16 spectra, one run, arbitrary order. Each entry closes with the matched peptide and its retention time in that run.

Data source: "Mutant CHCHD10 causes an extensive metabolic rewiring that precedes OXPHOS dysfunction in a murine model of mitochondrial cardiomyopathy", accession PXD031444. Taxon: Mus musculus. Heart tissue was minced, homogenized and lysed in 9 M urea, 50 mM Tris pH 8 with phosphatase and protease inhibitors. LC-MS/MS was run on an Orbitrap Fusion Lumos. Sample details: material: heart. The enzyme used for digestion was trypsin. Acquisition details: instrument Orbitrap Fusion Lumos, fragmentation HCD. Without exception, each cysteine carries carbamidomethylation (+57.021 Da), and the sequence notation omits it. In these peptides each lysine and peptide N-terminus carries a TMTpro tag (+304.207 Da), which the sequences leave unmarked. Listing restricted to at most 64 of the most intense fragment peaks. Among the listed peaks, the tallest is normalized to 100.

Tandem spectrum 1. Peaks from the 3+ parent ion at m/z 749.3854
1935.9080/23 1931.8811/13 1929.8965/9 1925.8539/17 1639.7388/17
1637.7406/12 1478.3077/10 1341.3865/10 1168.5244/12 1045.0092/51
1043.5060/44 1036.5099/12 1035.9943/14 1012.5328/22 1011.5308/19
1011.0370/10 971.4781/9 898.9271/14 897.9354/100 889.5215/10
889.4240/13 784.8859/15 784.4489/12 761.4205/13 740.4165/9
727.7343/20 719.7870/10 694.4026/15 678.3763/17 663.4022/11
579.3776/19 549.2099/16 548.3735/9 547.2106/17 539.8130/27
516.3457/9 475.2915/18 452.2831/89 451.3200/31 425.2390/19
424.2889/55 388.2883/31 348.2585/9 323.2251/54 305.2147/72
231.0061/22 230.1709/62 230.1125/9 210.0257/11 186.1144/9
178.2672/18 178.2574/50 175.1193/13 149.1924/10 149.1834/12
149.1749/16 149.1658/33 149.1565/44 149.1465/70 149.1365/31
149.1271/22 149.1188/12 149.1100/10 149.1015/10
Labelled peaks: y1 at 451.3200 | y2 at 579.3776 | y3 at 694.4026 | y5²⁺ at 475.2915 | y6²⁺ at 539.8130 | y10²⁺ at 784.8859 | y12²⁺ at 897.9354 | b1 at 452.2831 | b3 at 678.3763 | b7 at 1168.5244 | a1 at 424.2889 | cleaved tag at 305.2147
Plausible peptides: {"FPESCQDEVRDQK": 0.99}
RT (min): 35.8

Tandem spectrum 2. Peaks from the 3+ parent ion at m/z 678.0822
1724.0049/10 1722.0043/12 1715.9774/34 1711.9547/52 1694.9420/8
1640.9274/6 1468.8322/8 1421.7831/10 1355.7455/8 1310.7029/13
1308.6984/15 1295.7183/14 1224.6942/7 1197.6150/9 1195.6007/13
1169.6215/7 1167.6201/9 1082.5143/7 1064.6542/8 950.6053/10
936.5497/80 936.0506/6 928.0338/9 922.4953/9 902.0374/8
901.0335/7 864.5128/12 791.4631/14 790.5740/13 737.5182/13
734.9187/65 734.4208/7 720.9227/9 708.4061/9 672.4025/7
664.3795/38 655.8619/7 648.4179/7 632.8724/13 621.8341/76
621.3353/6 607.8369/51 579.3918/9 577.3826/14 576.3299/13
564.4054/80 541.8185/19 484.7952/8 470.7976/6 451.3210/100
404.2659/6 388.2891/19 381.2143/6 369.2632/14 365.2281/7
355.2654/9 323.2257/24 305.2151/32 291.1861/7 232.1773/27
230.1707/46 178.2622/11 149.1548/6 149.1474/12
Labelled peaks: y1 at 451.3210 | y2 at 564.4054 | y4 at 790.5740 | y5 at 950.6053 | y6 at 1064.6542 | y8 at 1295.7183 | b1 at 737.5182 | b1²⁺ at 369.2632 | b3²⁺ at 484.7952 | b4²⁺ at 541.8185 | b5²⁺ at 621.8341 | b6 at 1355.7455 | b7 at 1468.8322 | b7²⁺ at 734.9187 | b8²⁺ at 791.4631 | parent-NH3³⁺ at 672.4025 | cleaved tag at 305.2151
Plausible peptides: {"KACNCLLLK": 0.99}
RT (min): 51.3

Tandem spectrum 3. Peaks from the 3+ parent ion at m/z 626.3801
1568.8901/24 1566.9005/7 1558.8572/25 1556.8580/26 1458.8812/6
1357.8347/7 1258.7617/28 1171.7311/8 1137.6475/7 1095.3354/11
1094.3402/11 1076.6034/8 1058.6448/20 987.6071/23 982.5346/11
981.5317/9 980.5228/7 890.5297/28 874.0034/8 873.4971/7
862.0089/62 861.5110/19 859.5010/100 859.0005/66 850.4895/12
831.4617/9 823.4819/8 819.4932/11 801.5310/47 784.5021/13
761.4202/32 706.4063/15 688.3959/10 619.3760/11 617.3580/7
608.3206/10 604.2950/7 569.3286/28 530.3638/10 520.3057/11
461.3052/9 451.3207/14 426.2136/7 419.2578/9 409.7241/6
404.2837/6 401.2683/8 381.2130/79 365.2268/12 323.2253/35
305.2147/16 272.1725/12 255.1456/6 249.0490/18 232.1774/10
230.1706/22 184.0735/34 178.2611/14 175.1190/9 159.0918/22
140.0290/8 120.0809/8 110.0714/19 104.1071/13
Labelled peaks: y1 at 175.1190 | y2 at 272.1725 | y4 at 801.5310 | y4²⁺ at 401.2683 | y5 at 987.6071 | y6 at 1058.6448 | y7 at 1171.7311 | y8 at 1258.7617 | y9 at 1357.8347 | y10 at 1458.8812 | b1 at 419.2578 | b2 at 520.3057 | b3 at 619.3760 | b4 at 706.4063 | b5 at 819.4932 | b6 at 890.5297 | b7 at 1076.6034 | y2-NH3 at 255.1456 | y4-NH3 at 784.5021 | b4-H2O at 688.3959 | b6-NH3 at 873.4971 | immonium W at 159.0918 | cleaved tag at 305.2147
Plausible peptides: {"NTVSLAWPKPR": 0.99}
RT (min): 56.1

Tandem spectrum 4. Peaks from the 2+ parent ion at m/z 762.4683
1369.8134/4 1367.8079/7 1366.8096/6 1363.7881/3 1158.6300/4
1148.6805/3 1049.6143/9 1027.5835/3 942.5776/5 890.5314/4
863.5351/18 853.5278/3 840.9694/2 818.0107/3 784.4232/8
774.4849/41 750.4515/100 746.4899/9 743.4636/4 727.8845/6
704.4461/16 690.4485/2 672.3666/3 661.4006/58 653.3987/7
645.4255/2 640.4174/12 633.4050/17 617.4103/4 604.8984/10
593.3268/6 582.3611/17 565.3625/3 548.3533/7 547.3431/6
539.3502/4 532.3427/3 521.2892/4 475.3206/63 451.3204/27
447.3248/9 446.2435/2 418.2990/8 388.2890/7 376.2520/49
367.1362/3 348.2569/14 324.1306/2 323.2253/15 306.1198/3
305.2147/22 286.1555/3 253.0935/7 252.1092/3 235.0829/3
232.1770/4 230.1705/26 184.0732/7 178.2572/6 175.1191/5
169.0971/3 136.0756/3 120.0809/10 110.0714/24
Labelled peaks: y1 at 451.3204 | y2 at 582.3611 | y3 at 653.3987 | y4 at 750.4515 | y5 at 863.5351 | y6 at 1049.6143 | y7 at 1148.6805 | b1 at 376.2520 | b2 at 475.3206 | b3 at 661.4006 | b4 at 774.4849 | b6 at 942.5776 | b5-H2O at 853.5278 | a1 at 348.2569 | a2 at 447.3248 | a3 at 633.4050 | a4 at 746.4899 | int. PA at 169.0971 | int. VW at 286.1555 | cleaved tag at 305.2147
Plausible peptides: {"AVWLPAMK": 0.99}
RT (min): 78.8

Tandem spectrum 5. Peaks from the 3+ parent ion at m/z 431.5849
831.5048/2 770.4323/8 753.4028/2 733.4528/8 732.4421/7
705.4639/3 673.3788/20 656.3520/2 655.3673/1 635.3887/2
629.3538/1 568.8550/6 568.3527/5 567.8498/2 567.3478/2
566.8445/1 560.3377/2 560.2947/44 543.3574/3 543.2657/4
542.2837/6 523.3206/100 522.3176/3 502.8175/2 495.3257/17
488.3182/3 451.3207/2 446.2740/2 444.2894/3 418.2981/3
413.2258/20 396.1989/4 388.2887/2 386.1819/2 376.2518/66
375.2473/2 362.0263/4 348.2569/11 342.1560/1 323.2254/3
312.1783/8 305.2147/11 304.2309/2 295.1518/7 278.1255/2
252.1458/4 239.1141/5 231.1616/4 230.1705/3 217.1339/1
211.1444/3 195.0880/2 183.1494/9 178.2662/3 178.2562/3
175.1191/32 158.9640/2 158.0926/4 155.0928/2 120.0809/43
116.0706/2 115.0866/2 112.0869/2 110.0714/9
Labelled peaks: y1 at 175.1191 | y2 at 312.1783 | y3 at 413.2258 | y4 at 560.2947 | y5 at 673.3788 | y6 at 770.4323 | b1 at 376.2518 | b2 at 523.3206 | b4 at 733.4528 | y1-NH3 at 158.0926 | y2-NH3 at 295.1518 | y3-NH3 at 396.1989 | y4-H2O at 542.2837 | y4-NH3 at 543.2657 | y5-H2O at 655.3673 | y5-NH3 at 656.3520 | y6-NH3 at 753.4028 | a1 at 348.2569 | a2 at 495.3257 | a4 at 705.4639 | int. PL-CO at 183.1494 | int. PL at 211.1444 | int. TH at 239.1141 | int. FTH at 386.1819 | immonium H at 110.0714 | immonium R-NH3 at 112.0869 | immonium F at 120.0809 | cleaved tag at 305.2147
Plausible peptides: {"AFPLFTHR": 0.99}
RT (min): 57.7

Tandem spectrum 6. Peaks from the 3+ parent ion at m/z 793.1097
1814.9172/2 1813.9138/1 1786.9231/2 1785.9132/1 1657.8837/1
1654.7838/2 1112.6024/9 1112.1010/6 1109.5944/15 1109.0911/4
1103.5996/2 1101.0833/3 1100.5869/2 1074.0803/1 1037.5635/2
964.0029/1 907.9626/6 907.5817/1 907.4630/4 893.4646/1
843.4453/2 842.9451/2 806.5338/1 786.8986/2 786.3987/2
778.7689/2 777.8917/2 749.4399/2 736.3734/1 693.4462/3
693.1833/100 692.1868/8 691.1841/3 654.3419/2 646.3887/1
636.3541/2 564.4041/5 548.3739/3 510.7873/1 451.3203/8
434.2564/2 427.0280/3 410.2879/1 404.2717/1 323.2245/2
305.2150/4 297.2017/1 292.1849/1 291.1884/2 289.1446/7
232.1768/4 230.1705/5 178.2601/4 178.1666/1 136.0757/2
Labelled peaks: y1 at 451.3203 | y2 at 564.4041 | y3 at 693.4462 | y4 at 806.5338 | y5 at 907.5817 | b1 at 434.2564 | b3 at 636.3541 | b4 at 749.4399 | b6²⁺ at 510.7873 | b9²⁺ at 654.3419 | b11²⁺ at 786.3987 | b12²⁺ at 842.9451 | b13 at 1813.9138 | b13²⁺ at 907.4630 | b14²⁺ at 964.0029 | b7-H2O at 1103.5996 | b11-NH3²⁺ at 777.8917 | a13 at 1785.9132 | immonium Y at 136.0757 | cleaved tag at 305.2150 | b11²⁺+i at 786.8986 | b12²⁺+i at 843.4453 | b13²⁺+i at 907.9626 | a13+i at 1786.9231 | b13+i at 1814.9172
Plausible peptides: {"ETTIRDTGEYTLELK": 0.99}
RT (min): 59.2

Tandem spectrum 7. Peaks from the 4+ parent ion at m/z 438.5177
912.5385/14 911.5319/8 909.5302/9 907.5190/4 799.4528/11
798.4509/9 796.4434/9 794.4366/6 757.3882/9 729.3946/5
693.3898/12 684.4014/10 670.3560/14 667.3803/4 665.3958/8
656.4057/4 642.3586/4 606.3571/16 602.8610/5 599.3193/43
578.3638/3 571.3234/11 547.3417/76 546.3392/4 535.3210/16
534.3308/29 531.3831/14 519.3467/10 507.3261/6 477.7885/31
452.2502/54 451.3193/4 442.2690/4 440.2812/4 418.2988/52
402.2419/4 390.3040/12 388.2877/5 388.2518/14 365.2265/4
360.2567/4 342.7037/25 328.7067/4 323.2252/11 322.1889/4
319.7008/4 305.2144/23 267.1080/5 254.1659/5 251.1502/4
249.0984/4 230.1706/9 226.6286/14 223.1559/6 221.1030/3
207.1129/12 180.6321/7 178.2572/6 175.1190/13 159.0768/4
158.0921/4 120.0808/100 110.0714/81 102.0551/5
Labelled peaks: y1 at 175.1190 | y2 at 322.1889 | y4²⁺ at 442.2690 | y5²⁺ at 477.7885 | y6²⁺ at 534.3308 | y7²⁺ at 602.8610 | y7³⁺ at 402.2419 | y8²⁺ at 667.3803 | b1 at 418.2988 | b2 at 547.3417 | b3 at 684.4014 | b3²⁺ at 342.7037 | y1-NH3 at 158.0921 | a1 at 390.3040 | a2 at 519.3467 | a3 at 656.4057 | int. HL-CO at 223.1559 | int. EH-H2O at 249.0984 | int. HL at 251.1502 | int. EH at 267.1080 | immonium E at 102.0551 | immonium H at 110.0714 | immonium F at 120.0808 | cleaved tag at 305.2144
Plausible peptides: {"LEHLAEKFR": 0.99}
RT (min): 57.1

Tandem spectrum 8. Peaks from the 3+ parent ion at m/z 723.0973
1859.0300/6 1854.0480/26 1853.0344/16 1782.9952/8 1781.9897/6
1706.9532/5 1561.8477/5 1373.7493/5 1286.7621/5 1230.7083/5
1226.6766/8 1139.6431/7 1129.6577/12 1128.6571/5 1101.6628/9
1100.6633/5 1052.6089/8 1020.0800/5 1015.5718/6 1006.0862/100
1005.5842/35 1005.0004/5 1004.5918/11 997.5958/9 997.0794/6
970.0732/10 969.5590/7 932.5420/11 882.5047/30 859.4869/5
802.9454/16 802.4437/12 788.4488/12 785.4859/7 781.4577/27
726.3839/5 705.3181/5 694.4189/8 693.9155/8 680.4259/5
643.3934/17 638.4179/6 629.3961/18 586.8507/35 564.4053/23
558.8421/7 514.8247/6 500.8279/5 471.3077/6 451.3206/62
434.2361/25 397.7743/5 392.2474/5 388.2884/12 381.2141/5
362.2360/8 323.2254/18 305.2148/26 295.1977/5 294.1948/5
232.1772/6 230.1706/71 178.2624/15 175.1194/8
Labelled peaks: y1 at 451.3206 | y2 at 564.4053 | y4 at 781.4577 | y5 at 882.5047 | y7 at 1052.6089 | y8 at 1139.6431 | y9 at 1226.6766 | y10 at 1373.7493 | b1 at 362.2360 | b2²⁺ at 397.7743 | b3²⁺ at 471.3077 | b4²⁺ at 514.8247 | b6²⁺ at 586.8507 | b7²⁺ at 643.3934 | b8²⁺ at 693.9155 | b10²⁺ at 802.4437 | cleaved tag at 305.2148 | b8²⁺+i at 694.4189 | b10²⁺+i at 802.9454
Plausible peptides: {"GKFSSGITGCIK": 0.99}
RT (min): 52.7

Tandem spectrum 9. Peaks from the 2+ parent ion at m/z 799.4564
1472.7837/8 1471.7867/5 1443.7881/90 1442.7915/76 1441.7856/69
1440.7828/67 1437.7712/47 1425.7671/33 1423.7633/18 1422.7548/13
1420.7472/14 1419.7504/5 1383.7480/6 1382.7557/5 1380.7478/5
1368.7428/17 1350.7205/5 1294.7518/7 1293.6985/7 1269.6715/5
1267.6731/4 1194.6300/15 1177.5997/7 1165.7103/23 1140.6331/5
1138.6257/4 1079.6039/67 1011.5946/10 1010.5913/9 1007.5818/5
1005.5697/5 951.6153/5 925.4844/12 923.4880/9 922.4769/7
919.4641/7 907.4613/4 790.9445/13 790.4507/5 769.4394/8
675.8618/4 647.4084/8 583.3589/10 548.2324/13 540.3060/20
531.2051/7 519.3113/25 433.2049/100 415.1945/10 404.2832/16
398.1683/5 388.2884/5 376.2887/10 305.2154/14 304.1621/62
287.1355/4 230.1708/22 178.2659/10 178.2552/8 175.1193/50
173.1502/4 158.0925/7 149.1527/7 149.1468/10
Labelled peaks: y1 at 175.1193 | y2 at 304.1621 | y3 at 433.2049 | y4 at 548.2324 | y6 at 1079.6039 | y6²⁺ at 540.3060 | y7 at 1194.6300 | b1 at 404.2832 | b2 at 519.3113 | b3 at 951.6153 | b5 at 1165.7103 | b5²⁺ at 583.3589 | b6 at 1294.7518 | y1-NH3 at 158.0925 | y2-NH3 at 287.1355 | y3-H2O at 415.1945 | y4-NH3 at 531.2051 | y7-NH3 at 1177.5997 | a1 at 376.2887 | parent-H2O²⁺ at 790.4507 | parent-NH3²⁺ at 790.9445 | int. DKV at 647.4084 | cleaved tag at 305.2154
Plausible peptides: {"VDKVDEER": 0.99}
RT (min): 20.5

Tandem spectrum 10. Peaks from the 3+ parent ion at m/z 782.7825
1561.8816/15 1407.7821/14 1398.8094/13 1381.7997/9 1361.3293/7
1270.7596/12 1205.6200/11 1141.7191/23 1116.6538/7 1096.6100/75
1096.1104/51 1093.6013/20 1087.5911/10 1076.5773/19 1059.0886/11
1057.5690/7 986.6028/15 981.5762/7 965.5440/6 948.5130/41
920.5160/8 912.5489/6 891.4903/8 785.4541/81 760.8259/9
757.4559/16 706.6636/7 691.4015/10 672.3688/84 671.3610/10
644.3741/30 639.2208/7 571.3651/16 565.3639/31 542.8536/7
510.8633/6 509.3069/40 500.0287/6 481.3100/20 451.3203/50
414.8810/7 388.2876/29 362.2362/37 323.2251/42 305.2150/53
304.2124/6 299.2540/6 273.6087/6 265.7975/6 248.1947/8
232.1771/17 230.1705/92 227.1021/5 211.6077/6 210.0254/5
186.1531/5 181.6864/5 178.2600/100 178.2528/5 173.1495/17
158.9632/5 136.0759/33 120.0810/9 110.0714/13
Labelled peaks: y1 at 451.3203 | y2 at 565.3639 | y4²⁺ at 542.8536 | y5 at 1141.7191 | y5²⁺ at 571.3651 | y6 at 1270.7596 | y7 at 1398.8094 | y8 at 1561.8816 | b1 at 362.2362 | b2 at 509.3069 | b3 at 672.3688 | b4 at 785.4541 | b5 at 948.5130 | b6 at 1076.5773 | b7 at 1205.6200 | b10²⁺ at 891.4903 | y7-NH3 at 1381.7997 | y7-NH3²⁺ at 691.4015 | a2 at 481.3100 | a3 at 644.3741 | a4 at 757.4559 | a5 at 920.5160 | immonium F at 120.0810 | immonium Y at 136.0759 | cleaved tag at 305.2150
Plausible peptides: {"GFYIYQEGSKNK": 0.99}
RT (min): 53.1

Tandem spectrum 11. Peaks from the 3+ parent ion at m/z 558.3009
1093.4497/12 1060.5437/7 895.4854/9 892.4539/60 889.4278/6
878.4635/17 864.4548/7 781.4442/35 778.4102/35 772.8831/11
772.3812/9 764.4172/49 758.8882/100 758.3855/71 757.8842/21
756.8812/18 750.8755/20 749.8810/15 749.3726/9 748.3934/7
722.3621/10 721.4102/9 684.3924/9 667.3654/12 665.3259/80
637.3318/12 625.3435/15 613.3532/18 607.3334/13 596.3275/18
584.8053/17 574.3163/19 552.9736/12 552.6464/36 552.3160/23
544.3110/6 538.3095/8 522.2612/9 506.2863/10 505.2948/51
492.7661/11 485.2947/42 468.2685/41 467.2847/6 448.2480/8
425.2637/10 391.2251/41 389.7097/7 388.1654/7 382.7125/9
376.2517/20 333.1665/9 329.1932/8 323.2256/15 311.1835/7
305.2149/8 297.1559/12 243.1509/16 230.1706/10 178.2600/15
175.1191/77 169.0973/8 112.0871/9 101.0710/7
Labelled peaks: y1 at 175.1191 | y4 at 485.2947 | y4²⁺ at 243.1509 | y5 at 613.3532 | y6 at 684.3924 | y7 at 781.4442 | y7²⁺ at 391.2251 | y8 at 895.4854 | y8²⁺ at 448.2480 | y10²⁺ at 584.8053 | b1 at 376.2517 | b2 at 505.2948 | b3 at 665.3259 | b4 at 778.4102 | b5 at 892.4539 | b7 at 1060.5437 | y4-H2O at 467.2847 | y4-NH3 at 468.2685 | y5-NH3 at 596.3275 | y6-NH3 at 667.3654 | y7-NH3 at 764.4172 | y7-NH3²⁺ at 382.7125 | y8-NH3 at 878.4635 | a3 at 637.3318 | a5 at 864.4548 | int. PA at 169.0973 | int. PAQ at 297.1559 | int. PGR at 311.1835 | int. CLN at 388.1654 | int. PAQPGR at 607.3334 | immonium Q at 101.0710 | immonium R-NH3 at 112.0871 | cleaved tag at 305.2149
Plausible peptides: {"AECLNPAQPGRR": 0.99}
RT (min): 17.8

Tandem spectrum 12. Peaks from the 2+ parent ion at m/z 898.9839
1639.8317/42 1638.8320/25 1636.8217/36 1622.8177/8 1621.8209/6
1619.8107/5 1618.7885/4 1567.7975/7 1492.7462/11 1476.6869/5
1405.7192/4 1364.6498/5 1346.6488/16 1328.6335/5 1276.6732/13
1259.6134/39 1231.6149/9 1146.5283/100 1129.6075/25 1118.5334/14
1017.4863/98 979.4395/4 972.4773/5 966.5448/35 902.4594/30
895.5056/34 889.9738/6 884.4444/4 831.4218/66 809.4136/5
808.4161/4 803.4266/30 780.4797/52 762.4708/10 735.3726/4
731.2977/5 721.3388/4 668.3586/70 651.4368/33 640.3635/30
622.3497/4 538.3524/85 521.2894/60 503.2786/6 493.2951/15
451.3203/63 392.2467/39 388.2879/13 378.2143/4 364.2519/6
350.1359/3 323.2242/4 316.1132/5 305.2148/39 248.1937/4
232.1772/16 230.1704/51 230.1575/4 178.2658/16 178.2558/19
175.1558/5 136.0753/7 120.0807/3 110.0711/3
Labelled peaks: y1 at 451.3203 | y2 at 538.3524 | y3 at 651.4368 | y4 at 780.4797 | y5 at 895.5056 | y6 at 966.5448 | y7 at 1129.6075 | y8 at 1276.6732 | y9 at 1405.7192 | b1 at 392.2467 | b2 at 521.2894 | b3 at 668.3586 | b4 at 831.4218 | b5 at 902.4594 | b6 at 1017.4863 | b7 at 1146.5283 | b8 at 1259.6134 | b9 at 1346.6488 | y4-H2O at 762.4708 | b2-H2O at 503.2786 | b5-H2O at 884.4444 | b9-H2O at 1328.6335 | a1 at 364.2519 | a2 at 493.2951 | a3 at 640.3635 | a4 at 803.4266 | a7 at 1118.5334 | a8 at 1231.6149 | parent-H2O²⁺ at 889.9738 | int. ADE at 316.1132 | int. YAD at 350.1359 | immonium F at 120.0807 | immonium Y at 136.0753 | cleaved tag at 305.2148
Plausible peptides: {"SEFYADEISK": 0.99}
RT (min): 54.9

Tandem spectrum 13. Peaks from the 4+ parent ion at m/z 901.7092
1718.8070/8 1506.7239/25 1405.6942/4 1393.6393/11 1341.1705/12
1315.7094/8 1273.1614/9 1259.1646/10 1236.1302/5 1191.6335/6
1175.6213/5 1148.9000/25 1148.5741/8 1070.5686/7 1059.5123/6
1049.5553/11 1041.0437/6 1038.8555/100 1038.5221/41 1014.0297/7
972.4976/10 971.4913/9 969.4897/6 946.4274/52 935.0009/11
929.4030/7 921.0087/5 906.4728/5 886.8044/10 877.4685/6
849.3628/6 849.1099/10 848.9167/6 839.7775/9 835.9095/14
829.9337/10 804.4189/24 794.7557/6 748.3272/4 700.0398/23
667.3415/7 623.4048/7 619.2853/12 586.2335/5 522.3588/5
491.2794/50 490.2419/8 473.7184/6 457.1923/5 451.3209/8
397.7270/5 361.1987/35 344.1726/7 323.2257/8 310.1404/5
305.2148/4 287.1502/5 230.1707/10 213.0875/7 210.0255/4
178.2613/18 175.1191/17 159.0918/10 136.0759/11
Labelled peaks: y1 at 175.1191 | y2 at 361.1987 | y3 at 490.2419 | y4 at 619.2853 | y5 at 748.3272 | y7 at 946.4274 | y7²⁺ at 473.7184 | y8 at 1059.5123 | y12 at 1393.6393 | y13 at 1506.7239 | y15 at 1718.8070 | y24²⁺ at 1341.1705 | y25²⁺ at 1405.6942 | y27³⁺ at 1038.5221 | b2 at 491.2794 | b4²⁺ at 397.7270 | b9²⁺ at 667.3415 | b16²⁺ at 1049.5553 | b16³⁺ at 700.0398 | b20²⁺ at 1191.6335 | b20³⁺ at 794.7557 | b21²⁺ at 1273.1614 | b21³⁺ at 849.1099 | b22³⁺ at 886.8044 | y2-NH3 at 344.1726 | y7-NH3 at 929.4030 | b5-NH3 at 906.4728 | b12-NH3²⁺ at 829.9337 | b14-NH3²⁺ at 935.0009 | b16-NH3²⁺ at 1041.0437 | int. PD at 213.0875 | int. PTEE at 457.1923 | int. PTEEE at 586.2335 | immonium Y at 136.0759 | immonium W at 159.0918 | cleaved tag at 305.2148 | y27³⁺+i at 1038.8555
Plausible peptides: {"ADFREPNAQVSRPIPDIGGGYIPTEEEWR": 0.99}
RT (min): 69.5

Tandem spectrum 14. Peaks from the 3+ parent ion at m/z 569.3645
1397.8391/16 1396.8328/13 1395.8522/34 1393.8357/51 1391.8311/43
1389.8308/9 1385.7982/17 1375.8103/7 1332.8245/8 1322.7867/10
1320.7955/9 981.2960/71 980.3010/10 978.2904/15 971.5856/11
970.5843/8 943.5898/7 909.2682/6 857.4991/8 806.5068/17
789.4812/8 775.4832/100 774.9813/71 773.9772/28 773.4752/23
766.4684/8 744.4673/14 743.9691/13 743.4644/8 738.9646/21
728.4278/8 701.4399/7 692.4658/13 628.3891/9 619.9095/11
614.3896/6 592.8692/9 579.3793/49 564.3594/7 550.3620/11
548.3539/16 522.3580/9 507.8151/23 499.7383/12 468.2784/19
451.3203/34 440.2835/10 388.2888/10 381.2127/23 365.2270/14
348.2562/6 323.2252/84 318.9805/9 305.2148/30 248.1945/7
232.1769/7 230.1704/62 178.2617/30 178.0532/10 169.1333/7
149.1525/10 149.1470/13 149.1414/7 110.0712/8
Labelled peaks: y1 at 451.3203 | y2 at 522.3580 | y3 at 579.3793 | y4 at 692.4658 | y5 at 806.5068 | y6²⁺ at 619.9095 | b1 at 468.2784 | b3²⁺ at 507.8151 | b4²⁺ at 564.3594 | b5²⁺ at 592.8692 | b6²⁺ at 628.3891 | y5-NH3 at 789.4812 | a1 at 440.2835 | cleaved tag at 305.2148
Plausible peptides: {"YKNIGAK": 0.99}
RT (min): 33.9

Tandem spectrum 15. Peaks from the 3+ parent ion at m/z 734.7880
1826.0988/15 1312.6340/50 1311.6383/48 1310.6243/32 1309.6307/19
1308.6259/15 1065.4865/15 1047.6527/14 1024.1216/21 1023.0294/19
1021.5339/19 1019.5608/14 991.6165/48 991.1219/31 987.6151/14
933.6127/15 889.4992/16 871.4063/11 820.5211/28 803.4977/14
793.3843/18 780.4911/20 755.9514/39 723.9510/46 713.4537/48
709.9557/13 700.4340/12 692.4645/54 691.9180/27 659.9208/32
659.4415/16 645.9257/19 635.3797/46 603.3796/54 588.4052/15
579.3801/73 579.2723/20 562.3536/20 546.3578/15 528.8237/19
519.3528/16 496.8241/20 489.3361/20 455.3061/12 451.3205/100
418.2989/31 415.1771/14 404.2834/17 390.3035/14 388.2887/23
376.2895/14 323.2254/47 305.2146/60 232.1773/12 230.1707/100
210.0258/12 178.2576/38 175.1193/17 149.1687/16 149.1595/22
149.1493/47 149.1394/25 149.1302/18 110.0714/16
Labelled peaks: y1 at 451.3205 | y2 at 579.3801 | y3 at 692.4645 | y4 at 820.5211 | y5 at 933.6127 | y6 at 1047.6527 | b3²⁺ at 455.3061 | b4²⁺ at 528.8237 | b6²⁺ at 635.3797 | b7²⁺ at 691.9180 | b8²⁺ at 755.9514 | y2-NH3 at 562.3536 | y4-NH3 at 803.4977 | parent-CH4SO³⁺ at 713.4537 | cleaved tag at 305.2146
Plausible peptides: {"TKAM(ox)VNLQIQK": 0.99}
RT (min): 49.1

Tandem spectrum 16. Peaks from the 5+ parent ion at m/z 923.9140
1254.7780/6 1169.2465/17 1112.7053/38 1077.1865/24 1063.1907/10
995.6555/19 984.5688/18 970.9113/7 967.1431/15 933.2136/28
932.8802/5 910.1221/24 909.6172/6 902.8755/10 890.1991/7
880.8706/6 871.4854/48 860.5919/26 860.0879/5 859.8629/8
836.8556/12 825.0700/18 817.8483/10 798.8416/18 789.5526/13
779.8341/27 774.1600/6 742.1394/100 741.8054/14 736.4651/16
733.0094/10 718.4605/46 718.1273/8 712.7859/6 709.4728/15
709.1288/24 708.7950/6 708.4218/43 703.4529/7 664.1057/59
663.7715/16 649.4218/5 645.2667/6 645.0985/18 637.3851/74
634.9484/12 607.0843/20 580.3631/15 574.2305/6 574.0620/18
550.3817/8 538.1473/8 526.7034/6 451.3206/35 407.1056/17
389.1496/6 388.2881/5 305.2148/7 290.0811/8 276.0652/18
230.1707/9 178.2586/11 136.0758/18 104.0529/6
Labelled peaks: y1 at 451.3206 | y2 at 580.3631 | y3 at 637.3851 | y4 at 708.4218 | y5 at 871.4854 | y6 at 984.5688 | b3²⁺ at 634.9484 | b5²⁺ at 733.0094 | b6²⁺ at 789.5526 | b6³⁺ at 526.7034 | b7²⁺ at 825.0700 | b7³⁺ at 550.3817 | b8²⁺ at 860.5919 | b8³⁺ at 574.0620 | b9²⁺ at 910.1221 | b9³⁺ at 607.0843 | b10²⁺ at 967.1431 | b10³⁺ at 645.0985 | b11²⁺ at 995.6555 | b11³⁺ at 664.1057 | b12²⁺ at 1077.1865 | b12³⁺ at 718.4605 | b13²⁺ at 1112.7053 | b13³⁺ at 742.1394 | b14²⁺ at 1169.2465 | b14³⁺ at 779.8341 | b15³⁺ at 798.8416 | b16³⁺ at 817.8483 | b17²⁺ at 1254.7780 | b17³⁺ at 836.8556 | b18³⁺ at 890.1991 | b19³⁺ at 933.2136 | b20³⁺ at 970.9113 | int. CD at 276.0652 | int. CE at 290.0811 | int. CDI at 389.1496 | int. MCD at 407.1056 | int. MMCD at 538.1473 | immonium M at 104.0529 | immonium Y at 136.0758 | cleaved tag at 305.2148
Plausible peptides: {"VKKPVIAAVNGYALGGGCELAMMCDIIYAGEK": 0.99}
RT (min): 108.0